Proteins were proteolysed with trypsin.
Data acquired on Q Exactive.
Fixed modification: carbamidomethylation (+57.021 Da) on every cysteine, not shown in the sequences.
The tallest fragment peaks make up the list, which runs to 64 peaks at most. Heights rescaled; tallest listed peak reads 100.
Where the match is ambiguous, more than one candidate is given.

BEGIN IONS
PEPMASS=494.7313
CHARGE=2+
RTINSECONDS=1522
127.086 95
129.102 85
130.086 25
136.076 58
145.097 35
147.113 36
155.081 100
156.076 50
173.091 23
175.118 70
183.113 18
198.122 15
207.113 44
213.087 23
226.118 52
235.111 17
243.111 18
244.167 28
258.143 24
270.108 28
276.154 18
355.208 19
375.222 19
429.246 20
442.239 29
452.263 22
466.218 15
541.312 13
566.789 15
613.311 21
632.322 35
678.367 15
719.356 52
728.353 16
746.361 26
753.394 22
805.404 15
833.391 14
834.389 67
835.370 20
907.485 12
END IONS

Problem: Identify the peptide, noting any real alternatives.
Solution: GPDSGAEVEK [99%]

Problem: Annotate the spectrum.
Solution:
- a2, 127.086
- y1-H2O, 129.102
- y1-NH3, 130.086
- y1, 147.113
- b2, 155.081
- y2-H2O, 258.143
- b3, 270.108
- y2, 276.154
- y3, 375.222
- y9^2, 466.218
- y6, 632.322
- y7, 719.356
- y8, 834.389

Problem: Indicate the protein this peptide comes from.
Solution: Microtubule-associated protein 1A (Map1a, P34926), residues 608 to 617 (not unique: other genes encoding it, 2).

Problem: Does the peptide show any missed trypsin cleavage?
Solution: No, none.

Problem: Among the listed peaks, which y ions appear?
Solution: y1, y2, y3, y6, y7, y8 and y9.